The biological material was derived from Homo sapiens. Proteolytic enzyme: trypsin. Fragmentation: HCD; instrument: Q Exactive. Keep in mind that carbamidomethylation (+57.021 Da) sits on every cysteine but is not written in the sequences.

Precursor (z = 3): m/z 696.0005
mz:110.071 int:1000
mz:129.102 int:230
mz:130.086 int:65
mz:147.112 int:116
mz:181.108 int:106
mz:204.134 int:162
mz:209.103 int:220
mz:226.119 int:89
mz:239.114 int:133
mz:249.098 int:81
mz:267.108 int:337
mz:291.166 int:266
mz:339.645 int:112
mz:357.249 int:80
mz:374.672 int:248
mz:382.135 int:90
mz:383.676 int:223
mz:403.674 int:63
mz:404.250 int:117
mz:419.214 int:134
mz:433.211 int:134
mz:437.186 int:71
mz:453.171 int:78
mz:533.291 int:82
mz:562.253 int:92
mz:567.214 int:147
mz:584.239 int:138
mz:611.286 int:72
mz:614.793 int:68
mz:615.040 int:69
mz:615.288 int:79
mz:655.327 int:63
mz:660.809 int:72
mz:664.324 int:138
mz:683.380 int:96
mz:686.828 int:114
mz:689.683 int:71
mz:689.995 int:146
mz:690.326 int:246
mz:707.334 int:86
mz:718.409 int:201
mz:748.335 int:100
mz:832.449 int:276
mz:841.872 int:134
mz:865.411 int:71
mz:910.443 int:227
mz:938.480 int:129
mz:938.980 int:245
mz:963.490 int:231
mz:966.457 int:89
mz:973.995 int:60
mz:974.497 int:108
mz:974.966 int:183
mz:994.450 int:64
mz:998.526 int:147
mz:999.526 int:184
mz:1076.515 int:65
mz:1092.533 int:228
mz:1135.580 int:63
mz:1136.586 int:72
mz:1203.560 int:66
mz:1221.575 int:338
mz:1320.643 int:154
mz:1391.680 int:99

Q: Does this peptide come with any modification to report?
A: No, none.

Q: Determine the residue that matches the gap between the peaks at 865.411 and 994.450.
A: The distance between the peaks is 129.039, which fits the residue mass of glutamate (E), 129.043.

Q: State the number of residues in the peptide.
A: It contains 19 residues.

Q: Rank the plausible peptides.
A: HEDANKAVEEMNGKEISGK
Confidence in the match: very high
Other contenders: n/a

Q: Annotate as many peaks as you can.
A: 110.071 immonium H, 1221.575 y11, 267.108 b2, 832.449 y8, 291.166 y3, 374.672 b7-H2O^2, 690.326 parent-NH3^3, 963.490 y9, 129.102 y1-H2O, 1092.533 y10, 910.443 y17^2, 383.676 b7^2, 718.409 y7, 974.966 y18^2, 204.134 y2, 1320.643 y12, 567.214 b5, 689.995 parent-H2O^3, 433.211 b8^2, 841.872 b15^2, 239.114 a2, 404.250 y4, 147.112 y1, 339.645 b6-NH3^2, 748.335 b7-H2O, 1391.680 y13, 562.253 b10^2, 382.135 b3, 966.457 y18-NH3^2, 533.291 y5, 249.098 b2-H2O, 453.171 b4, 611.286 y11^2, 865.411 b8, 1203.560 y11-H2O, 130.086 y1-NH3, 994.450 b9

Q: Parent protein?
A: Polyadenylate-binding protein 4 (PABPC4, Q13310), residues 241 to 259.

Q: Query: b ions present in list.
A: b2, b3, b4, b5, b7, b8, b9, b10 and b15.

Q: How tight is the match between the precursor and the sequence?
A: Theoretical m/z 696.0005; mass error 0.0 ppm.

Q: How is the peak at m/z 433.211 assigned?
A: What appears at m/z 433.211 is b8^2, namely the first 8 residues (HEDANKAV), charge 2+.